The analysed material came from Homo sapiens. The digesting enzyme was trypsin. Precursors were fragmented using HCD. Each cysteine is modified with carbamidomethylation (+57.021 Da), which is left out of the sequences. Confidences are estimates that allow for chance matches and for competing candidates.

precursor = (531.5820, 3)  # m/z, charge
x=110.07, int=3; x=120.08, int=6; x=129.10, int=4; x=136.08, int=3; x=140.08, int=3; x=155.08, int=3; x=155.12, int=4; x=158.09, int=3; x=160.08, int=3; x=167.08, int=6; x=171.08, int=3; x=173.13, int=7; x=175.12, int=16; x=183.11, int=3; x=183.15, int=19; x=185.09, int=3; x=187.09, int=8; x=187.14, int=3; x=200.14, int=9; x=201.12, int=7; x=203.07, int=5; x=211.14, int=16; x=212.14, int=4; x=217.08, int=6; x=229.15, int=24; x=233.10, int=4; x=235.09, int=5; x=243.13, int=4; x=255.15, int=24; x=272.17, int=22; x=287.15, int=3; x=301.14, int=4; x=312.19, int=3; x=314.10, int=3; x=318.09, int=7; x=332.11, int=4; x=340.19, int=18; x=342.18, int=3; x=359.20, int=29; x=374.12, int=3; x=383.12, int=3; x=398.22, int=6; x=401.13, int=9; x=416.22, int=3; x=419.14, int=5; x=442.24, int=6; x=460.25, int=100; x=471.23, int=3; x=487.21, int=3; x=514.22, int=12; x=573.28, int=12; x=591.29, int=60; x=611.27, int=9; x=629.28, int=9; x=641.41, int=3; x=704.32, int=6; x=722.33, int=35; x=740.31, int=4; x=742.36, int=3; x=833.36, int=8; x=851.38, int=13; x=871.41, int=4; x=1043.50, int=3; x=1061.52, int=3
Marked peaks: 175.12 = y1 +R | 272.17 = y2 +P | 359.20 = y3 +S | 460.25 = y4 +T | 591.29 = y5 +M | 722.33 = y6 +M | 851.38 = y7 +E | 1061.52 = y9 +PL | 201.12 = b2 +IS | 629.28 = b6 | 742.36 = b7 +L | 871.41 = b8 +E | 158.09 = y1-NH3 | 255.15 = y2-NH3 | 342.18 = y3-NH3 | 442.24 = y4-H2O | 573.28 = y5-H2O | 287.15 = y5-H2O++ | 704.32 = y6-H2O | 833.36 = y7-H2O | 1043.50 = y9-H2O | 183.11 = b2-H2O | 514.22 = b5-H2O | 611.27 = b6-H2O | 173.13 = a2 | 167.08 = internal-SP-H2O | 183.15 = internal-PL-CO | 185.09 = internal-SP | 203.07 = internal-SD | 211.14 = internal-PL | 217.08 = internal-DT | 233.10 = internal-MT | 243.13 = internal-LE | 312.19 = internal-TPL | 314.10 = internal-DDT-H2O | 318.09 = internal-SDD | 332.11 = internal-DDT | 340.19 = internal-PLE | 419.14 = internal-SDDT
Suggested sequence: ISDDTPLEMMTSPR (99%)
Formula: C65H109N17O25S2; Matched intensity: 80%; Backbone bonds with an ion: 10 of 13; From protein: BCAS3 microtubule associated cell migration factor (BCAS3, Q9H6U6); Protein positions: 638-651; Precursor neutral mass: 1591.724 Da